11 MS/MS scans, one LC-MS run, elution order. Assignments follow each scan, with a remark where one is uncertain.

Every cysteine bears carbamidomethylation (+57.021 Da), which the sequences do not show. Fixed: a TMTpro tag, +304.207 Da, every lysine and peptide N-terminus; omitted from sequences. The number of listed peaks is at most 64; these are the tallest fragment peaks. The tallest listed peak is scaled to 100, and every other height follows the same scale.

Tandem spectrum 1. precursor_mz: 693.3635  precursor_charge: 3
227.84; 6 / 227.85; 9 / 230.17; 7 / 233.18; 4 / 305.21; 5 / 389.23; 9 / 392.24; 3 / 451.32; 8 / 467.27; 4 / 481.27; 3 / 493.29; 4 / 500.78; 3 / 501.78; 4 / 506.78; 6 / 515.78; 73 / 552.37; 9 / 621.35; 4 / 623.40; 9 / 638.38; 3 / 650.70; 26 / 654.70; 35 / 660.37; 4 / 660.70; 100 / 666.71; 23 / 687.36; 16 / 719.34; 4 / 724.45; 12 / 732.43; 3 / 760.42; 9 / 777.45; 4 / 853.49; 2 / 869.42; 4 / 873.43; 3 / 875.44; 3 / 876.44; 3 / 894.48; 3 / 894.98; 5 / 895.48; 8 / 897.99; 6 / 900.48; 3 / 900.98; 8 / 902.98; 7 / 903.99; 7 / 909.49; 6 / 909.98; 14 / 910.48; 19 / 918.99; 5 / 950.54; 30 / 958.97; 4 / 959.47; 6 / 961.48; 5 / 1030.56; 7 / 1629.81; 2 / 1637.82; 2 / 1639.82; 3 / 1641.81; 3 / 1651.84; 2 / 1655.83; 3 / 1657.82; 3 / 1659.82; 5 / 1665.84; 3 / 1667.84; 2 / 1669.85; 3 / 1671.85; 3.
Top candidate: STQRPSS[Phospho]PETATK
Assignment confidence: high
Modified residues: phosphorylation on S7
Precursor mass error: -0.7 ppm
Protein match: Serine/arginine repetitive matrix protein 2 (SRRM2, Q9UQ35)
Identified fragments: 305.21 -> cleaved tag; 389.23 -> b4²⁺; 392.24 -> b1; 451.32 -> y1; 481.27 -> b6²⁺; 493.29 -> b2; 515.78 -> b7-H3PO4²⁺; 552.37 -> y2; 621.35 -> b3; 623.40 -> y3; 660.70 -> precursor-H3PO4³⁺; 687.36 -> precursor-H2O³⁺; 719.34 -> b10-H2O²⁺; 724.45 -> y4; 760.42 -> b4-NH3; 777.45 -> b4; 853.49 -> y5; 950.54 -> y6; 1030.56 -> b7-H3PO4

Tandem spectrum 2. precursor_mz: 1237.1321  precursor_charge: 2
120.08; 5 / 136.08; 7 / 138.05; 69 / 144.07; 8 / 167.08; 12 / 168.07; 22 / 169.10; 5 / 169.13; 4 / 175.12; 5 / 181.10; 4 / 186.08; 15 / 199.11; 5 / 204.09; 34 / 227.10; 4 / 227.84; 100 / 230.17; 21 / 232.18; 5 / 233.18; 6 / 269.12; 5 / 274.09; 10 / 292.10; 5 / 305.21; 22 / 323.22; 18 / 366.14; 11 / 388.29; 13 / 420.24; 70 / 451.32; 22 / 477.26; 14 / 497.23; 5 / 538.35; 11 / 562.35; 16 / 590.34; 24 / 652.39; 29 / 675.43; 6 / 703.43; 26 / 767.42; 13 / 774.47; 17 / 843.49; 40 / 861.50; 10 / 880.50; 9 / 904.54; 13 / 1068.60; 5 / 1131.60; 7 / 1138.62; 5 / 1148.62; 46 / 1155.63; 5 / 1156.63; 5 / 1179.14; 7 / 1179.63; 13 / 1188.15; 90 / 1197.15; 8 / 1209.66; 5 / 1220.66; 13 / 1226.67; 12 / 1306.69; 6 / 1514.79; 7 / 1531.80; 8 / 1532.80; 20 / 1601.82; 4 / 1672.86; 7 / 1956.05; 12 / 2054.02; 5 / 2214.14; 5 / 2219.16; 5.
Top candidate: N[Deamidated]GILAS[Phospho]PQSAPGNLDNSK with an M+1 precursor
Assignment confidence: fairly high
Modified residues: deamidation on N1 and phosphorylation on S6
Identified fragments: 269.12 -> PGN internal; 305.21 -> cleaved tag; 420.24 -> b1; 451.32 -> y1; 477.26 -> b2; 497.23 -> PGNLD internal; 538.35 -> y2; 562.35 -> a3; 590.34 -> b3; 652.39 -> y3; 675.43 -> a4; 703.43 -> b4; 767.42 -> y4; 774.47 -> b5; 843.49 -> b6-H3PO4; 880.50 -> y5; 1068.60 -> b8-H3PO4; 1131.60 -> y8-NH3; 1148.62 -> y8; 1155.63 -> b9-H3PO4; 1156.63 -> b9-H3PO4 M+1; 1226.67 -> b10-H3PO4; 1306.69 -> y10; 1531.80 -> y12; 1532.80 -> y12 M+1

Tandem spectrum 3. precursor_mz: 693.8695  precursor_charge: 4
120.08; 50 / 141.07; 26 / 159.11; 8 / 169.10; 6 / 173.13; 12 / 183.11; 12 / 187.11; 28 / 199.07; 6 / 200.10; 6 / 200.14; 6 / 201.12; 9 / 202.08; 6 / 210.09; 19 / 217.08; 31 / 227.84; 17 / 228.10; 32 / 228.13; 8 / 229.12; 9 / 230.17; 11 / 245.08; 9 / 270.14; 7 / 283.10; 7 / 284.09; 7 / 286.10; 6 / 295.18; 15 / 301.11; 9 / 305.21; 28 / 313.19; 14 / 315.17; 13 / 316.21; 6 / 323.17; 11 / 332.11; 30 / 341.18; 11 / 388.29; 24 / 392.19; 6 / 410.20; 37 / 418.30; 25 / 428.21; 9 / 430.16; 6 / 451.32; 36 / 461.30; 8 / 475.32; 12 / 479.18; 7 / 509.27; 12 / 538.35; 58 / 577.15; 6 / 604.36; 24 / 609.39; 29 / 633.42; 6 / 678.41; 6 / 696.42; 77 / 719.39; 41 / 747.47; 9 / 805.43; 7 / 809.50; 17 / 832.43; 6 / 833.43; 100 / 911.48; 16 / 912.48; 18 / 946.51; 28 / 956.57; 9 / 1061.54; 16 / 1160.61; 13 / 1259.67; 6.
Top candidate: LGEDNIN[Deamidated]VVEGNEQFISASK
Assignment confidence: high
Modified residues: deamidation on N7
Precursor mass error: +0.5 ppm
Protein match: Serine protease 1 (PRSS1, P00760)
Identified fragments: 120.08 -> immonium F; 173.13 -> IS-CO internal; 183.11 -> IS-H2O internal; 200.14 -> NI-CO internal; 201.12 -> IS internal; 217.08 -> ED-CO internal; 228.13 -> NI internal; 229.12 -> IN[Deamidated] internal; 245.08 -> ED internal; 283.10 -> EGN-H2O internal; 301.11 -> EGN internal; 305.21 -> cleaved tag; 418.30 -> b1; 430.16 -> EGNE internal; 451.32 -> y1; 475.32 -> b2; 538.35 -> y2; 604.36 -> b3; 609.39 -> y3; 678.41 -> y4-H2O; 696.42 -> y4; 719.39 -> b4; 805.43 -> a5; 809.50 -> y5; 833.43 -> b5; 946.51 -> b6; 956.57 -> y6; 1061.54 -> b7; 1160.61 -> b8; 1259.67 -> b9

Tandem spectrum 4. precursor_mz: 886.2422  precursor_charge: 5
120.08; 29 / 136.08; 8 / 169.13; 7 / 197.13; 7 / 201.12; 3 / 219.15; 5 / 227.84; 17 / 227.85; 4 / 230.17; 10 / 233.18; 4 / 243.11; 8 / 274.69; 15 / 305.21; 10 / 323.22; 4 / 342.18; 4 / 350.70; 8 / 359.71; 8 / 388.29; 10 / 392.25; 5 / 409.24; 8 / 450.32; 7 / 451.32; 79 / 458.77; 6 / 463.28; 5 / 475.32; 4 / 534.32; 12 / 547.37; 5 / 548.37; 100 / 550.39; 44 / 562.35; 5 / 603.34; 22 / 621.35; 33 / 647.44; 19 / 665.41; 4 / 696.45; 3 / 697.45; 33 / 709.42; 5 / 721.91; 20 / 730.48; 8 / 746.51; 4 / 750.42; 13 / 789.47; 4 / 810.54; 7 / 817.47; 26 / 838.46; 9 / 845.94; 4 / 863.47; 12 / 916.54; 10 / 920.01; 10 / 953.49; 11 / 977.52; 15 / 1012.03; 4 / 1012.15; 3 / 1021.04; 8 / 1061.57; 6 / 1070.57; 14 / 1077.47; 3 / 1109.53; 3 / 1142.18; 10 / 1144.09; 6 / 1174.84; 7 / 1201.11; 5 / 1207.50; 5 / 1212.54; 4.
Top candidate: GLSFEN[Deamidated]GKGPELDS[Phospho]VM[Oxidation]NSENDELNGVNQVVPK with an M+1 precursor
Assignment confidence: fairly high
Modified residues: deamidation on N6, phosphorylation on S14 and oxidation on M16
Protein match: Histone-lysine N-methyltransferase, H3 lysine-36 specific (NSD1, Q96L73)
Identified fragments: 120.08 -> immonium F; 169.13 -> VP-CO internal; 197.13 -> VP internal; 201.12 -> LS internal; 243.11 -> NQ internal; 274.69 -> y2²⁺; 305.21 -> cleaved tag; 342.18 -> VNQ internal; 451.32 -> y1; 475.32 -> b2; 548.37 -> y2; 562.35 -> b3; 647.44 -> y3; 709.42 -> b4; 721.91 -> b8²⁺; 746.51 -> y4; 750.42 -> b9²⁺; 838.46 -> b5; 863.47 -> b11²⁺; 920.01 -> b12²⁺; 953.49 -> b6; 977.52 -> b13²⁺; 1012.03 -> b14-H3PO4²⁺; 1061.57 -> b15-H3PO4²⁺

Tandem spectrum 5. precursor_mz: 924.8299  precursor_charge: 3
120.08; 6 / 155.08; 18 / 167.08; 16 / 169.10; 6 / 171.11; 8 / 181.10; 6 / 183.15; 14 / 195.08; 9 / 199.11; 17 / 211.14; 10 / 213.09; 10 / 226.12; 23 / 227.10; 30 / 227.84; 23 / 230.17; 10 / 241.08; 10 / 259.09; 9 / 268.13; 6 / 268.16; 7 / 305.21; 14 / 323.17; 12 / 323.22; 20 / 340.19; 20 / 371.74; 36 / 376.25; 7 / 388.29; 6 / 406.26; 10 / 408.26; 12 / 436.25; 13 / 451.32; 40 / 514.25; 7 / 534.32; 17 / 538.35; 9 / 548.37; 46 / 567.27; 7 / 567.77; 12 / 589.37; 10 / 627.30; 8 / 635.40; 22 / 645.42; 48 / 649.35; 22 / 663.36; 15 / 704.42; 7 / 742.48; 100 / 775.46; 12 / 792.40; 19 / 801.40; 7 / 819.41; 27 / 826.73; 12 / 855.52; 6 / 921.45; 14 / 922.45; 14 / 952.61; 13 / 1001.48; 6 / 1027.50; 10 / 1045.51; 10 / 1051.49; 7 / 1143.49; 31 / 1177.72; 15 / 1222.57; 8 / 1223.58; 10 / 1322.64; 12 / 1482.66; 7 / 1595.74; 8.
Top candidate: ATGDTS[Phospho]PEPELLPGAPLPPPK
Assignment confidence: medium
Other contenders: ATGDT[Phospho]SPEPELLPGAPLPPPK (very low)
Protein match: Eukaryotic translation initiation factor 3 subunit G (EIF3G, O75821)
Identified fragments, taking the likeliest candidate: 155.08 -> PG internal; 169.10 -> AP internal; 183.15 -> LP-CO internal; 199.11 -> PE-CO internal; 211.14 -> LP internal; 226.12 -> PGA internal; 227.10 -> PE internal; 268.16 -> LPG internal; 305.21 -> cleaved tag; 323.17 -> PGAP internal; 323.22 -> y3²⁺; 340.19 -> PEL internal; 371.74 -> y4²⁺; 376.25 -> b1; 436.25 -> PGAPL internal; 451.32 -> y1; 534.32 -> b3; 548.37 -> y2; 589.37 -> y9²⁺; 645.42 -> y3; 649.35 -> b4; 742.48 -> y4; 819.41 -> b6-H3PO4; 952.61 -> y6; 1045.51 -> b8-H3PO4; 1143.49 -> b8; 1177.72 -> y9; 1482.66 -> b11; 1595.74 -> b12

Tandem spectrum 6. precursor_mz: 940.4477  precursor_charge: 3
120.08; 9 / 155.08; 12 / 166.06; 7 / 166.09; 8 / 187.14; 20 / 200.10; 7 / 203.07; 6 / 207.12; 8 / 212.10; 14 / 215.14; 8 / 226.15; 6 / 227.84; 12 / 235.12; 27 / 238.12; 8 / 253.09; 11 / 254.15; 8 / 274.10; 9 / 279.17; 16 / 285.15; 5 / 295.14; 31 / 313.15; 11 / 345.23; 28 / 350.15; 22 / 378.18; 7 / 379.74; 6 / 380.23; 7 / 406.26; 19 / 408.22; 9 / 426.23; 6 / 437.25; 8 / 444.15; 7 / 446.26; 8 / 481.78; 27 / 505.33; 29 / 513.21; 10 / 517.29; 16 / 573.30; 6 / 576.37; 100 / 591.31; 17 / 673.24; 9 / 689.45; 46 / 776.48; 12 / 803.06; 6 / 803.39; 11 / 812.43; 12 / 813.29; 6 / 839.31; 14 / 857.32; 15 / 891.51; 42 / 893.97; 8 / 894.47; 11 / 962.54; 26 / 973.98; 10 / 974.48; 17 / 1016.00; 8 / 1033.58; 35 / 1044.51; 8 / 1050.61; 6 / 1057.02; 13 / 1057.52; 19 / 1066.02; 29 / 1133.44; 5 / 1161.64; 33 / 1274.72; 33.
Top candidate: TVAISDAAQLPHDYCTT[Phospho]PGGTLF
Assignment confidence: medium
Other contenders: TVAISDAAQLPHDYCT[Phospho]TPGGTLF (very low)
Protein match: Eukaryotic translation initiation factor 4E-binding protein 2 (EIF4EBP2, Q13542)
Identified fragments, taking the likeliest candidate: 120.08 -> immonium F; 155.08 -> PG internal; 166.09 -> y1; 187.14 -> TL-CO internal; 200.10 -> AQ internal; 203.07 -> SD internal; 207.12 -> PH-CO internal; 212.10 -> PGG internal; 215.14 -> TL internal; 235.12 -> PH internal; 253.09 -> HD internal; 274.10 -> SDA internal; 279.17 -> y2; 313.15 -> PGGT internal; 350.15 -> PHD internal; 406.26 -> b1; 426.23 -> PGGTL internal; 505.33 -> b2; 513.21 -> PHDY internal; 573.30 -> y6-H2O; 576.37 -> b3; 591.31 -> y6; 673.24 -> PHDYC internal; 689.45 -> b4; 776.48 -> b5; 812.43 -> b13²⁺; 891.51 -> b6; 893.97 -> b14²⁺; 894.47 -> b14²⁺ M+1; 962.54 -> b7; 973.98 -> b15²⁺; 974.48 -> b15²⁺ M+1; 1016.00 -> b16-NH3²⁺; 1033.58 -> b8; 1066.02 -> b17-H3PO4²⁺; 1161.64 -> b9; 1274.72 -> b10

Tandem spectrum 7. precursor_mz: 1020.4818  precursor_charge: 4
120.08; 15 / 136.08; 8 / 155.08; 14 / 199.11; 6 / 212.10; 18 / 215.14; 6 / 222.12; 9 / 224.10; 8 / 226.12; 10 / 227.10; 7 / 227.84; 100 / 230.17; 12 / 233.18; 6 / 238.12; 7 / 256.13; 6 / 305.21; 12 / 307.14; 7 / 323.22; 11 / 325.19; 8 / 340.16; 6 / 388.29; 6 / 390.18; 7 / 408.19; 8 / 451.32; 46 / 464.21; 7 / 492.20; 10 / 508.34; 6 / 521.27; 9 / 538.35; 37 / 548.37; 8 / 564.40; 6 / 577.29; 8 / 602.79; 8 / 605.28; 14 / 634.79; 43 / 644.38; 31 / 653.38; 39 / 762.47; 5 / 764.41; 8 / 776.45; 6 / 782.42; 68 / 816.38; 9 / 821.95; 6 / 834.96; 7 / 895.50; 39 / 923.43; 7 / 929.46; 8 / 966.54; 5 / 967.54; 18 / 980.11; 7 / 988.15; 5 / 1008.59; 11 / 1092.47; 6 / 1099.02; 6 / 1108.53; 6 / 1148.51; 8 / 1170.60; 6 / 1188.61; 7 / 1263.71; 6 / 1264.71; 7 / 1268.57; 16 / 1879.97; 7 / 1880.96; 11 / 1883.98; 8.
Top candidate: RNS[Phospho]PM[Oxidation]AQT[Phospho]PPCHLPNIPGVTS[Phospho]PGTLIEDSK
Assignment confidence: medium
Other contenders: RNS[Phospho]PM[Oxidation]AQT[Phospho]PPCHLPNIPGVT[Phospho]SPGTLIEDSK (very low)
Protein match: Eukaryotic translation initiation factor 4E-binding protein 2 (EIF4EBP2, Q13542)
Identified fragments, taking the likeliest candidate: 155.08 -> PG internal; 212.10 -> PN internal; 215.14 -> TL internal; 238.12 -> PGT-H2O internal; 256.13 -> PGT internal; 305.21 -> cleaved tag; 325.19 -> LPN internal; 451.32 -> y1; 492.20 -> PPCH internal; 538.35 -> y2; 605.28 -> PPCHL internal; 634.79 -> b8-H3PO4²⁺; 644.38 -> b3-H3PO4; 653.38 -> y3; 764.41 -> y4-H2O; 782.42 -> y4; 895.50 -> y5; 1008.59 -> y6; 1099.02 -> b16-H3PO4²⁺; 1263.71 -> y9; 1264.71 -> y9 M+1; 1268.57 -> b8-H3PO4; 1879.97 -> y15-H2O; 1880.96 -> y15-NH3

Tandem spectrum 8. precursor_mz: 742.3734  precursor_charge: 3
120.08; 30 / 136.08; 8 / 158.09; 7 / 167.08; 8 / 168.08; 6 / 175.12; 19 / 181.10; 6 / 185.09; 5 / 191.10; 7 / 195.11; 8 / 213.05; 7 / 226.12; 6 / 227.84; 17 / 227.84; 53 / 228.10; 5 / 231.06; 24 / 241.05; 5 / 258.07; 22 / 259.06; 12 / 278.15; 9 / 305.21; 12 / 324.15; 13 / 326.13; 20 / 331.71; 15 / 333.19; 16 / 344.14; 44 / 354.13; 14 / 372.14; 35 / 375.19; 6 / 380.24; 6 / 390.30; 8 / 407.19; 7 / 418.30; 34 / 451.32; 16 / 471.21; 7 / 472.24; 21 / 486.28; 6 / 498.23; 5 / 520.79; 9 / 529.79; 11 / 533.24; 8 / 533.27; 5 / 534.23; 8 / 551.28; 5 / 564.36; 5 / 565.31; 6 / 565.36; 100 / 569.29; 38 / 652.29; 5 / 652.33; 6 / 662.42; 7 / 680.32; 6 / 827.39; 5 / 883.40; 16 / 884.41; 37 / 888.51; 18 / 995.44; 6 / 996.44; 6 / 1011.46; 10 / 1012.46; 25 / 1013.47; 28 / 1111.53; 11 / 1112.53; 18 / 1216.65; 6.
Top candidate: IFPPET[Phospho]SASVAATPPPSTA
Assignment confidence: fairly high
Other contenders: IFPPETS[Phospho]ASVAATPPPSTA (very low)
Modified residues: phosphorylation on T6
Precursor mass error: -0.2 ppm
Protein match: Poly [ADP-ribose] polymerase 1 (PARP1, P09874)
Identified fragments, taking the likeliest candidate: 120.08 -> immonium F; 191.10 -> y2; 305.21 -> cleaved tag; 324.15 -> PPE internal; 375.19 -> y4; 390.30 -> a1; 418.30 -> b1; 472.24 -> y5; 551.28 -> y6-H2O; 565.36 -> b2; 569.29 -> y6; 652.33 -> y7-H2O; 662.42 -> b3; 888.51 -> b5; 1216.65 -> b9-H3PO4

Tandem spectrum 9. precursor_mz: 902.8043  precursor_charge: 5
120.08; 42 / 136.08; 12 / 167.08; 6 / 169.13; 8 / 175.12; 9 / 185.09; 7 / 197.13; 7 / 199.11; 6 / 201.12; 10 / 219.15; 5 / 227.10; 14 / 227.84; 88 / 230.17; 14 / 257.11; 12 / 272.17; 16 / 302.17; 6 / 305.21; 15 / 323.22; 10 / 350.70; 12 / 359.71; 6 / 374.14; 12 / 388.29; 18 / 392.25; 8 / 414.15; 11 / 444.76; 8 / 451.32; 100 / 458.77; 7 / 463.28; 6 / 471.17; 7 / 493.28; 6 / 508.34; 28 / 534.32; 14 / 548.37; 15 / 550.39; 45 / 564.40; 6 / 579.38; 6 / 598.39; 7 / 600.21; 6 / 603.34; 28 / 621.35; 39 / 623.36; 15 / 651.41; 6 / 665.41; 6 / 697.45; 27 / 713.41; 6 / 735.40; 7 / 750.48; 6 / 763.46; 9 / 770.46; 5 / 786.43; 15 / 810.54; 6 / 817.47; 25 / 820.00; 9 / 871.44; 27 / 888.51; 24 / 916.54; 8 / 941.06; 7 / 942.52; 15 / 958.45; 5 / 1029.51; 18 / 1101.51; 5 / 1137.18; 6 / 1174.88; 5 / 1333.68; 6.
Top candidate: unknown

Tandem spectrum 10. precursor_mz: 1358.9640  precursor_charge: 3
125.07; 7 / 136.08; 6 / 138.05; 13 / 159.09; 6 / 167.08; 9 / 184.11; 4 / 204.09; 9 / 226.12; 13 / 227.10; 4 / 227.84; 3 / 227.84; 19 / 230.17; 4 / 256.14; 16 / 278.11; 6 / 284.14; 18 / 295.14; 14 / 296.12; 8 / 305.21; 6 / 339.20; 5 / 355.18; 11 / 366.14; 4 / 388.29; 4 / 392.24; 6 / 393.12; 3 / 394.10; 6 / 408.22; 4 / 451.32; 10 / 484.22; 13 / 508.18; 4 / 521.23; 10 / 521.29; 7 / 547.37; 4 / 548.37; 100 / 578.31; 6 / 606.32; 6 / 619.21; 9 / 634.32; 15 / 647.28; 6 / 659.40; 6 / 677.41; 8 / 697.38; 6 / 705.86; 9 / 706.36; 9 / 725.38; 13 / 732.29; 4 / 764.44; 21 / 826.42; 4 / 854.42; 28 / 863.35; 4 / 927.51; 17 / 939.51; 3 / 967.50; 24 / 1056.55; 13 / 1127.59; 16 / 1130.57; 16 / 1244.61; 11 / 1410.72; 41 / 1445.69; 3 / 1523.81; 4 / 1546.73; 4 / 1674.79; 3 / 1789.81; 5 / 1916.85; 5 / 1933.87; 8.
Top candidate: SEGFELYNNSTQN[Deamidated]GSPES[Phospho]PQLPWAEYSEPK
Assignment confidence: fairly high
Modified residues: deamidation on N13 and phosphorylation on S18
Precursor mass error: -0.1 ppm
Protein match: Afadin (AFDN, P55196)
Identified fragments: 136.08 -> immonium Y; 159.09 -> immonium W; 226.12 -> PQ internal; 227.10 -> PE internal; 256.14 -> PW-CO internal; 278.11 -> YN internal; 284.14 -> PW internal; 305.21 -> cleaved tag; 339.20 -> PQL internal; 355.18 -> PWA internal; 392.24 -> b1; 393.12 -> S[Phospho]PQ internal; 394.10 -> PES[Phospho] internal; 451.32 -> y1; 484.22 -> PWAE internal; 521.29 -> b2; 548.37 -> y2; 578.31 -> b3; 619.21 -> PES[Phospho]PQ internal; 647.28 -> PWAEY internal; 659.40 -> y3-H2O; 677.41 -> y3; 697.38 -> a4; 705.86 -> y9²⁺; 706.36 -> y9²⁺ M+1; 725.38 -> b4; 732.29 -> PES[Phospho]PQL internal; 764.44 -> y4; 826.42 -> a5; 854.42 -> b5; 927.51 -> y5; 939.51 -> a6; 967.50 -> b6; 1056.55 -> y6; 1127.59 -> y7; 1130.57 -> b7; 1244.61 -> b8; 1410.72 -> y9; 1445.69 -> b10; 1523.81 -> y10; 1546.73 -> b11; 1674.79 -> b12; 1789.81 -> b13; 1916.85 -> b15-NH3; 1933.87 -> b15

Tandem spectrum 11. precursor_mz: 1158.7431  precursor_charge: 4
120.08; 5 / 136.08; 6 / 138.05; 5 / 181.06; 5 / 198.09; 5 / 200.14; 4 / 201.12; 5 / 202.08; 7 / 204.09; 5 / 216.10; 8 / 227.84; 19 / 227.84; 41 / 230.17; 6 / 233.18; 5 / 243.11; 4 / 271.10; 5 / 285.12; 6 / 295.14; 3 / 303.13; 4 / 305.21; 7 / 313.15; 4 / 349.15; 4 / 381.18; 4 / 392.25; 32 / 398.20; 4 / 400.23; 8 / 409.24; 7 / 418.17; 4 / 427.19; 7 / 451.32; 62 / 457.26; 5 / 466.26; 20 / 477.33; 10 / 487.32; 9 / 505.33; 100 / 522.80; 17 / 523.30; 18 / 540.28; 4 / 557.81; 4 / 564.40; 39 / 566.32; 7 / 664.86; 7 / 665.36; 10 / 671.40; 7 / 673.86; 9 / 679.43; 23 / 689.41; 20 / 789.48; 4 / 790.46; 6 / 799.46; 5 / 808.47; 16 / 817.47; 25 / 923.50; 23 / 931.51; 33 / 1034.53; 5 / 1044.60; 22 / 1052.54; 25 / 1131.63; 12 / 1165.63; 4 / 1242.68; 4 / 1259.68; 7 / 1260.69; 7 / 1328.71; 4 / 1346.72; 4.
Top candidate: SLPSQNLSQSLS[Phospho]NS[Phospho]FNS[Phospho]SYM[Oxidation]SSDNESDIEDEDLK
Assignment confidence: very low
Other contenders: SLPSQNLSQSLS[Phospho]NS[Phospho]FNSS[Phospho]YM[Oxidation]SSDNESDIEDEDLK (very low); SLPSQNLSQSLS[Phospho]NS[Phospho]FNSSYM[Oxidation]S[Phospho]SDNESDIEDEDLK (very low); SLPSQNLSQSLS[Phospho]NS[Phospho]FNSSYM[Oxidation]SS[Phospho]DNESDIEDEDLK (very low)
Identified fragments, taking the likeliest candidate: 120.08 -> immonium F; 136.08 -> immonium Y; 198.09 -> SQ-H2O internal; 201.12 -> LS internal; 216.10 -> SQ internal; 243.11 -> QN internal; 285.12 -> SQS-H2O internal; 295.14 -> PSQ-H2O internal; 303.13 -> SQS internal; 305.21 -> cleaved tag; 313.15 -> PSQ internal; 392.25 -> b1; 427.19 -> PSQN internal; 451.32 -> y1; 477.33 -> a2; 487.32 -> b2-H2O; 505.33 -> b2; 540.28 -> PSQNL internal; 564.40 -> y2; 671.40 -> b4-H2O; 679.43 -> y3; 689.41 -> b4; 789.48 -> a5; 790.46 -> y4-H2O; 799.46 -> b5-H2O; 808.47 -> y4; 817.47 -> b5; 923.50 -> y5; 931.51 -> b6; 1034.53 -> y6-H2O; 1044.60 -> b7; 1052.54 -> y6; 1131.63 -> b8; 1165.63 -> y7; 1259.68 -> b9; 1260.69 -> b9 M+1; 1328.71 -> b10-H2O; 1346.72 -> b10

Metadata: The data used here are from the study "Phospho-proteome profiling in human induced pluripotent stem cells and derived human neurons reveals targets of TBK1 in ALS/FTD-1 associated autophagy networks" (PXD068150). The sample comes from Homo sapiens. Experimental condition: method: TMTpro 18-plex, Orbitrap HCD MS2. The digesting enzyme was trypsin. Fragmentation | HCD.